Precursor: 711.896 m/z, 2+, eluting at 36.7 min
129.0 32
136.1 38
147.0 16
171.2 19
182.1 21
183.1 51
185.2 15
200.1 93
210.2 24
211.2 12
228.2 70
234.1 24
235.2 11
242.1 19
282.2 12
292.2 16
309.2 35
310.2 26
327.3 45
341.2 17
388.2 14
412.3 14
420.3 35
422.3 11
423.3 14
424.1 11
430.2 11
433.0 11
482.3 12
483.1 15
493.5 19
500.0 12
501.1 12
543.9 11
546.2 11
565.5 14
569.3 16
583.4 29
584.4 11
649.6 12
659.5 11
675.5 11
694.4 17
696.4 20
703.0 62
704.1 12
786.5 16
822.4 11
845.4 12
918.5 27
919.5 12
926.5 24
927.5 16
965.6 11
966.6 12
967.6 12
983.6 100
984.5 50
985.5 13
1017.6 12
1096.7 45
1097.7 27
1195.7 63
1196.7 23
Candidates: {"QVVLGTELYSVSK": "99%"}
Modifications: none; Formula: C64H107N15O21; Backbone bonds with an ion: 9 of 12; Source protein: NLP/P60 protein (Ccel_0033, B8I3U4); Location: 139-151; Species: Ruminiclostridium cellulolyticum; Observed mass: 1421.777 Da; Residues the ladder does not order: Q1-V2, T6-E7, S10-V11
Peak labels:
129.0 32 n/a
136.1 38 Imm-Y
147.0 16 y1
171.2 19 n/a
182.1 21 n/a
183.1 51 n/a
185.2 15 n/a
200.1 93 a2
210.2 24 b2-H2O
211.2 12 n/a
228.2 70 b2
234.1 24 y2
235.2 11 n/a
242.1 19 n/a
282.2 12 n/a
292.2 16 n/a
309.2 35 b3-H2O
310.2 26 n/a
327.3 45 b3
341.2 17 n/a
388.2 14 n/a
412.3 14 a4
420.3 35 y4
422.3 11 b4-H2O
423.3 14 b4-NH3
424.1 11 n/a
430.2 11 n/a
433.0 11 n/a
482.3 12 n/a
483.1 15 n/a
493.5 19 n/a
500.0 12 n/a
501.1 12 n/a
543.9 11 n/a
546.2 11 n/a
565.5 14 n/a
569.3 16 n/a
583.4 29 y5
584.4 11 y5 13C
649.6 12 n/a
659.5 11 n/a
675.5 11 n/a
694.4 17 n/a
696.4 20 y6
703.0 62 p-H2O 2+
704.1 12 n/a
786.5 16 n/a
822.4 11 b8-H2O
845.4 12 n/a
918.5 27 n/a
919.5 12 n/a
926.5 24 y8
927.5 16 y8 13C
965.6 11 n/a
966.6 12 n/a
967.6 12 n/a
983.6 100 y9
984.5 50 y9 13C
985.5 13 n/a
1017.6 12 n/a
1096.7 45 y10
1097.7 27 y10 13C
1195.7 63 y11
1196.7 23 y11 13C

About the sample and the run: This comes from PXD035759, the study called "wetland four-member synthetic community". The sample: organism: Ruminiclostridium cellulolyticum + Desulfovibrio vulgaris + Methanospirillum hungatei + Methanosaeta concilii; strain: H10 + Hildenborough + JF-1 + GP6; material: cells (quad-culture cell pellet); medium: modified VM medium with 10 g/L cellulose. Cleaved with trypsin. Instrument: LTQ Orbitrap Elite, HCD. Fragment tolerance: 0.5 m/z.